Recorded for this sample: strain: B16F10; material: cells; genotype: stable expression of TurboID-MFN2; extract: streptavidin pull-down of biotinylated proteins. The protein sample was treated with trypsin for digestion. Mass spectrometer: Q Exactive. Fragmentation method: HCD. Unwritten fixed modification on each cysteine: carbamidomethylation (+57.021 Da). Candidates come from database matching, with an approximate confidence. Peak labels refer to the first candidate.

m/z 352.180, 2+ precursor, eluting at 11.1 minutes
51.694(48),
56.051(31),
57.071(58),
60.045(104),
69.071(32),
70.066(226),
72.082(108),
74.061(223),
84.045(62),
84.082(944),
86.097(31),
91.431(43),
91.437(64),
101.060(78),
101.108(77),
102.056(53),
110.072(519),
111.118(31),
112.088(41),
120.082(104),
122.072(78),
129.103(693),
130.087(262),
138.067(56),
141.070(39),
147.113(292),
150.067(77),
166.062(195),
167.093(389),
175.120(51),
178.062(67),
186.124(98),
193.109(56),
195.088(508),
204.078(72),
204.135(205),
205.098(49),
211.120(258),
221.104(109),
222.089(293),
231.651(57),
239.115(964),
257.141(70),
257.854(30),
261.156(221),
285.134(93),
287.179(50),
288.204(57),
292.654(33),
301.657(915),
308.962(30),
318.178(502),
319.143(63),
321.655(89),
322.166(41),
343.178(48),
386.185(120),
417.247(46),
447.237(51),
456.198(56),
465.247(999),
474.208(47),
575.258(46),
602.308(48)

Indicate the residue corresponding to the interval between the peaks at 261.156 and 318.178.
That is a gap of 57.022, so it matches glycine (G) (residue mass 57.021).

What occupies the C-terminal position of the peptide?
K = lysine.

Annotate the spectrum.
y1 147.113, y2 204.135, y3 261.156, y4 318.178, y5 465.247, y6 602.308, y6²⁺ 301.657, b2 239.115, b3 386.185, y1-H2O 129.103, y1-NH3 130.087, y2-H2O 186.124, b2-H2O 221.104, a1 74.061, a2 211.120, precursor-H2O²⁺ 343.178, int. FG 205.098, int. HF-CO 257.141, int. HF 285.134, int. FGGG 319.143, K-NH3 immonium 84.082, K immonium 101.108, H immonium 110.072, F immonium 120.082

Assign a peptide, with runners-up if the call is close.
* THFGGGK: 0.99

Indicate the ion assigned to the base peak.
For m/z 465.247, the assignment is y5: the last 5 residues (FGGGK), charge 1+.

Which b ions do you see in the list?
b2 and b3.

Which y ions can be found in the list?
y1, y2, y3, y4, y5 and y6.